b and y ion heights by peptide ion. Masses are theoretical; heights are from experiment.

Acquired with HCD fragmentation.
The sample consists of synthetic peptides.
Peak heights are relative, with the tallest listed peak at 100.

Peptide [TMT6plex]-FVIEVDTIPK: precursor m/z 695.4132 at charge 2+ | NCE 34
<p m="244.166" h="100.0"/> "y2"
<p m="932.529" h="43.0"/> "b6"
<p m="1033.577" h="43.0"/> "b7"
<p m="718.434" h="31.0"/> "b4"
<p m="817.502" h="15.0"/> "b5"
<p m="1146.661" h="15.0"/> "b8"
<p m="476.307" h="13.0"/> "b2"
<p m="147.113" h="12.0"/> "y1"
<p m="589.391" h="11.0"/> "b3"
<p m="377.239" h="4.0"/> "b1"

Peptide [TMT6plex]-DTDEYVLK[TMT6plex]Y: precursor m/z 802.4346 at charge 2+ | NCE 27
<p m="711.898" h="100.0"/> "b8^2"
<p m="561.272" h="59.0"/> "b3"
<p m="1043.597" h="47.0"/> "y6"
<p m="952.446" h="41.0"/> "b6"
<p m="853.378" h="31.0"/> "b5"
<p m="1065.530" h="31.0"/> "b7"
<p m="539.339" h="28.0"/> "y2"
<p m="652.423" h="28.0"/> "y3"
<p m="690.314" h="26.0"/> "b4"
<p m="345.197" h="21.0"/> "b1"
<p m="751.492" h="19.0"/> "y4"
<p m="914.555" h="19.0"/> "y5"
<p m="1259.672" h="17.0"/> "y8"
<p m="1158.624" h="11.0"/> "y7"
<p m="446.245" h="6.0"/> "b2"

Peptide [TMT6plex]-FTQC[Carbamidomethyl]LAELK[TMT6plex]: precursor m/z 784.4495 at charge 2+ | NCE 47
<p m="377.239" h="100.0"/> "b1"
<p m="376.276" h="76.0"/> "y1"
<p m="478.286" h="54.0"/> "b2"
<p m="766.376" h="51.0"/> "b4"
<p m="606.345" h="49.0"/> "b3"
<p m="489.360" h="45.0"/> "y2"
<p m="879.460" h="22.0"/> "b5"
<p m="618.402" h="18.0"/> "y3"
<p m="689.440" h="18.0"/> "y4"
<p m="950.497" h="15.0"/> "b6"
<p m="1079.539" h="8.0"/> "b7"
<p m="802.524" h="6.0"/> "y5"
<p m="962.554" h="5.0"/> "y6"

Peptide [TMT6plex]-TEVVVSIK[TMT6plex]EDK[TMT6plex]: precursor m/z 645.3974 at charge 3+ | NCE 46
<p m="460.260" h="100.0"/> "b2"
<p m="559.329" h="86.0"/> "b3"
<p m="376.276" h="85.0"/> "y1"
<p m="658.397" h="69.0"/> "b4"
<p m="757.466" h="34.0"/> "b5"
<p m="331.218" h="30.0"/> "b1"
<p m="620.345" h="26.0"/> "y3"
<p m="491.303" h="23.0"/> "y2"
<p m="844.498" h="18.0"/> "b6"
<p m="1177.719" h="10.0"/> "y6"
<p m="589.363" h="8.0"/> "y6^2"
<p m="977.603" h="7.0"/> "y4"
<p m="638.897" h="6.0"/> "y7^2"
<p m="1276.788" h="6.0"/> "y7"
<p m="489.305" h="4.0"/> "y4^2"
<p m="545.847" h="4.0"/> "y5^2"
<p m="688.432" h="4.0"/> "y8^2"
<p m="779.958" h="4.0"/> "b10^2"
<p m="657.924" h="3.0"/> "b8^2"
<p m="957.582" h="3.0"/> "b7"
<p m="1090.687" h="3.0"/> "y5"
<p m="722.445" h="2.0"/> "b9^2"
<p m="737.966" h="2.0"/> "y9^2"
<p m="1375.856" h="2.0"/> "y8"

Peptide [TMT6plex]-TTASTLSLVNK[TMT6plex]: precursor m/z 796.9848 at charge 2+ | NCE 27
<p m="490.319" h="100.0"/> "y2"
<p m="376.276" h="85.0"/> "y1"
<p m="789.503" h="72.0"/> "y5"
<p m="331.218" h="67.0"/> "b1"
<p m="503.303" h="54.0"/> "b3"
<p m="589.387" h="54.0"/> "y3"
<p m="804.466" h="51.0"/> "b6"
<p m="432.266" h="39.0"/> "b2"
<p m="691.382" h="35.0"/> "b5"
<p m="1103.651" h="33.0"/> "b9"
<p m="590.335" h="32.0"/> "b4"
<p m="702.471" h="28.0"/> "y4"
<p m="891.498" h="26.0"/> "b7"
<p m="1090.667" h="26.0"/> "y8"
<p m="1004.583" h="24.0"/> "b8"
<p m="902.587" h="22.0"/> "y6"
<p m="1003.635" h="17.0"/> "y7"
<p m="1262.752" h="17.0"/> "y10"
<p m="1161.704" h="14.0"/> "y9"
<p m="1217.694" h="12.0"/> "b10"

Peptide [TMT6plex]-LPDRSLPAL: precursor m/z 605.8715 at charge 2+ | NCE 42
<p m="343.254" h="100.0"/> "b1"
<p m="300.192" h="59.0"/> "y3"
<p m="868.489" h="49.0"/> "y8"
<p m="356.221" h="43.0"/> "b4^2"
<p m="555.334" h="34.0"/> "b3"
<p m="656.409" h="32.0"/> "y6"
<p m="399.737" h="23.0"/> "b5^2"
<p m="203.139" h="12.0"/> "y2"
<p m="504.806" h="12.0"/> "b7^2"
<p m="456.279" h="8.0"/> "b6^2"
<p m="540.324" h="7.0"/> "b8^2"
<p m="132.102" h="4.0"/> "y1"
<p m="413.276" h="4.0"/> "y4"
<p m="711.435" h="3.0"/> "b4"
<p m="440.307" h="2.0"/> "b2"
<p m="771.436" h="2.0"/> "y7"
<p m="798.467" h="2.0"/> "b5"
<p m="911.551" h="2.0"/> "b6"